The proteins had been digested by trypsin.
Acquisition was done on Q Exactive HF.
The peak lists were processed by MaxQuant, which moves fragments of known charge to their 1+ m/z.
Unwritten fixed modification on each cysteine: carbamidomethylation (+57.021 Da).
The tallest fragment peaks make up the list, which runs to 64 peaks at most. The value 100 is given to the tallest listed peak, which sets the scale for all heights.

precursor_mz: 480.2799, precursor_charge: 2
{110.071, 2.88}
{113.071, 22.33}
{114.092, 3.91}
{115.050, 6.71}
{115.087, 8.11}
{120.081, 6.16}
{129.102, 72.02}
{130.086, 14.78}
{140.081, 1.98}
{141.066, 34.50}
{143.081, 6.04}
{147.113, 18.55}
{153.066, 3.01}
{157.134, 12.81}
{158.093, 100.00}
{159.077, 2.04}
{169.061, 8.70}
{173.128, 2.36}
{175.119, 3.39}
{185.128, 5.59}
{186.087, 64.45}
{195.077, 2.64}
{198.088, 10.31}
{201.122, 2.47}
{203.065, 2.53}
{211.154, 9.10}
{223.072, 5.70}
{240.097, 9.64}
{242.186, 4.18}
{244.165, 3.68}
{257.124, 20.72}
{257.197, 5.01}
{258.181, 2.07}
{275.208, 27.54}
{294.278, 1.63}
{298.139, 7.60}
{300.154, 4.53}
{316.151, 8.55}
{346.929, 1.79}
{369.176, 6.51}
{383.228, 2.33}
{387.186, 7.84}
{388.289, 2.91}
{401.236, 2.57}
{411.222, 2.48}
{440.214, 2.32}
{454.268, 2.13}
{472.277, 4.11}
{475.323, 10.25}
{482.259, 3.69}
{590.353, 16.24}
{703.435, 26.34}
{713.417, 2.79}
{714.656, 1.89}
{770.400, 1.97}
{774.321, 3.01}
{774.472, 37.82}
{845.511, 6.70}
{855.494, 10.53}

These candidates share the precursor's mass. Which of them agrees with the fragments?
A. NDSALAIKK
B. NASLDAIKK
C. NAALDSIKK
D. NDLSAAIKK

C (NAALDSIKK).

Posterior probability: 99%
What each peak is:
int. AA-CO	115.09
y1-H2O	129.10
y1-NH3	130.09
int. AA	143.08
y1	147.11
int. AL-CO	157.13
a2	158.09
b2-NH3	169.06
int. SI-CO	173.13
int. AL	185.13
b2	186.09
int. SI	201.12
int. DS	203.07
b3-NH3	240.10
int. IK	242.19
b3	257.12
y2-H2O	257.20
y2-NH3	258.18
y2	275.21
int. LDS-H2O	298.14
int. ALD	300.15
int. LDS	316.15
int. ALDS	387.19
y3	388.29
y4	475.32
y5	590.35
y6	703.44
y7	774.47
y8	845.51